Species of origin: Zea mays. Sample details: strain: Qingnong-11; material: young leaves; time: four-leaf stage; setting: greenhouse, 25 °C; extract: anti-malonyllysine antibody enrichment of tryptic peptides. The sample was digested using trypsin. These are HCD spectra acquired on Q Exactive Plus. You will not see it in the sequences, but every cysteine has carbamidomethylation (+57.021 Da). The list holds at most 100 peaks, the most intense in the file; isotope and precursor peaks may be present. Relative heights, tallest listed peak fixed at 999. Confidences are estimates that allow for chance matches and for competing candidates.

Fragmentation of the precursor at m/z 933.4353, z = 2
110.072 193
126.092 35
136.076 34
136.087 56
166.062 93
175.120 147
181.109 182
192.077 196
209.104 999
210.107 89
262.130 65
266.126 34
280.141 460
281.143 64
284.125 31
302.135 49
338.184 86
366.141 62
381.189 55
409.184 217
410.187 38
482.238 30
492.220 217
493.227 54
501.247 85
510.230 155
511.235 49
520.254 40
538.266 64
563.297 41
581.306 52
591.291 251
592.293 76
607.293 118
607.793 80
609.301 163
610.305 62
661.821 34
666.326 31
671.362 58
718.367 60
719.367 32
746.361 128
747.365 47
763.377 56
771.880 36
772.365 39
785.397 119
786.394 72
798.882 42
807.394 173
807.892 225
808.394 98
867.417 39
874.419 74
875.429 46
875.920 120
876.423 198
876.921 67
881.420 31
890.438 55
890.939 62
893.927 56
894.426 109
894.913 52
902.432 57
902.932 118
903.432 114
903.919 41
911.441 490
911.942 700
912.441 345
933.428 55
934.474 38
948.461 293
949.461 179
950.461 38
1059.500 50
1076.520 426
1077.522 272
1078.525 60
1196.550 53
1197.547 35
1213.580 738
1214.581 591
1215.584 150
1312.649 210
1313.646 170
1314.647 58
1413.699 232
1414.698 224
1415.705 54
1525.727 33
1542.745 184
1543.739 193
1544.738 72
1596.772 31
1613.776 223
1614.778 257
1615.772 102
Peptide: AHAETVHQYNK(mal)YYR
How sure: almost certain
Modifications: malonylation on K11
Chemical formula: C83H116N24O26
Monoisotopic mass: 1864.8493 Da
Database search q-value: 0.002
Residues the ladder does not order: A1-H2, Y9-K11
Peak labels: y1 175.120, y2 338.184, y3 501.247, b2 209.104, b3 280.141, b4 409.184, b5 510.230, b6 609.301, b7 746.361, b8 874.419, b3-H2O 262.130, b5-H2O 492.220, b6-H2O 591.291, a2 181.109, a4 381.189, a5 482.238, a6 581.306, a7 718.367, p^2 933.428, int AET-H2O 284.125, int AET 302.135, imm(H) 110.072, imm(Y) 136.076, b2+i 210.107, b3+i 281.143, b4+i 410.187, b5-H2O+i 493.227, b5+i 511.235, b6-H2O+i 592.293, b6+i 610.305, a7+i 719.367, b7+i 747.365, b8+i 875.429